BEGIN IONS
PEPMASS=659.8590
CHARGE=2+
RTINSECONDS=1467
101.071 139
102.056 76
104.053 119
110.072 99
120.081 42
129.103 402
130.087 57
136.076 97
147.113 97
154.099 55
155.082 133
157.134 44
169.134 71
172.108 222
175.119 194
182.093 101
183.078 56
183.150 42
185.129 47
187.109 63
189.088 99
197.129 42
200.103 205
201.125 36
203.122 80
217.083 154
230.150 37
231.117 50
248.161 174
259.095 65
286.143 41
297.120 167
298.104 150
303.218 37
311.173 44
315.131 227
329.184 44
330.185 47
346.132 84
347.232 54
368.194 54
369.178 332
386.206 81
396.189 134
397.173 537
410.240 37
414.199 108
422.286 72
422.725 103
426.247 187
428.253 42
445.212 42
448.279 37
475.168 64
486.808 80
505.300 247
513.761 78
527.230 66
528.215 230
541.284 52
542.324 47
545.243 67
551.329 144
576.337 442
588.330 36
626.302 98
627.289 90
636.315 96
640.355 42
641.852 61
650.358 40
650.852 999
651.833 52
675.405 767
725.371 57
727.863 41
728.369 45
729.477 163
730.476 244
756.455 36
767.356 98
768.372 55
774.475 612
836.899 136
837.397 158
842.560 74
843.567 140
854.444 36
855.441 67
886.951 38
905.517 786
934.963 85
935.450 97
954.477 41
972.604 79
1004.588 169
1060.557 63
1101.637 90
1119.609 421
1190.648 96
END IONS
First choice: QADVMVVAGTVTK
Confidence in the match: confident, 99%
Competing matches: n/a
Modified residues: none; Chemical formula: C56H99N15O19S; Monoisotopic mass: 1317.6962 Da; Precursor error: +5.5 ppm; Share of listed intensity explained: 64%; Cleavages seen: 12 of 12; From protein: NADH-quinone oxidoreductase subunit B (nuoB, A0A6N7IQ60); Location: 65-77; Residues whose order the peaks leave open: none
Labelled peaks:
- precursor-H2O^2+, 650.852
- y9, 905.517
- y7, 675.405
- y8, 774.475
- b4-NH3, 397.173
- y6, 576.337
- y11, 1119.609
- y1-H2O, 129.103
- y5, 505.300
- b5-NH3, 528.215
- b3, 315.131
- a2, 172.108
- b2, 200.103
- y2, 248.161
- y10, 1004.588
- b3-H2O, 297.120
- b3-NH3, 298.104
- a1, 101.071
- b4-H2O, 396.189
- immonium M, 104.053
- b4, 414.199
- b2-H2O, 182.093
- b6-H2O, 626.302
- y1, 147.113
- y12, 1190.648
- b6-NH3, 627.289
- a4, 386.206
- internal-VM-CO, 203.122
- b5, 545.243
- b5-H2O, 527.230
- y1-NH3, 130.087
- b7-H2O, 725.371
- b2-NH3, 183.078
- y3, 347.232
- internal-VM, 231.117
- internal-VMV, 330.185
- internal-VAGT, 329.184
- internal-DVMV, 445.212
- b10-H2O, 954.477
- internal-ADV, 286.143
- y4, 448.279
- y2-H2O, 230.150
- internal-TV, 201.125

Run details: Taxonomy: Desulfofundulus sp. TPOSR. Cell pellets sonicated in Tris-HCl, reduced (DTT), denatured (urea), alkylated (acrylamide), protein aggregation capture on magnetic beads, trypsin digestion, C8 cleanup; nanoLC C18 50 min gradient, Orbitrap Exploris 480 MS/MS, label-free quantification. The digest was prepared with trypsin. These are HCD spectra acquired on Orbitrap Exploris 480.